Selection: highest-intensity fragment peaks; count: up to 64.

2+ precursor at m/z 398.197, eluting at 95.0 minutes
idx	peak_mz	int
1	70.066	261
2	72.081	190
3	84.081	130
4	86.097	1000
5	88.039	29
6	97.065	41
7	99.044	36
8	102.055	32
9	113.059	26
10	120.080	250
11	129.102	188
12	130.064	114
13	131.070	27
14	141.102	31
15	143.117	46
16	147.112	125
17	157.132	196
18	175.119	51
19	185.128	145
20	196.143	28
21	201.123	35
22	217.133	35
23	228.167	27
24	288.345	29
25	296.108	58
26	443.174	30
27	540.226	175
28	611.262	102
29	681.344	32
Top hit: LAAPFC[+45.9877]K
P(correct): 99%
Formula: C36H58N8O8S2
Intensity explained: 77%
Bond coverage: 5 of 6
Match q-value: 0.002
From protein: DnaJ-like chaperone JEM1 (JEM1, P40358)
Protein positions: 394-400
Species: Saccharomyces cerevisiae
Interpreted peaks:
imm(P) 70.066
imm(K-NH3) 84.081
imm(L/I) 86.097
imm(F) 120.080
y1-H2O 129.102
y1 147.112
a2 157.132
b2 185.128
a3 228.167
y2 296.108
y3 443.174
y4 540.226
y5 611.262

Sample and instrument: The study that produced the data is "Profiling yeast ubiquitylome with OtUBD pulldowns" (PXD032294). Species sampled: Saccharomyces cerevisiae. Peptides were generated by digestion with trypsin. Mass spectrometer: Q Exactive.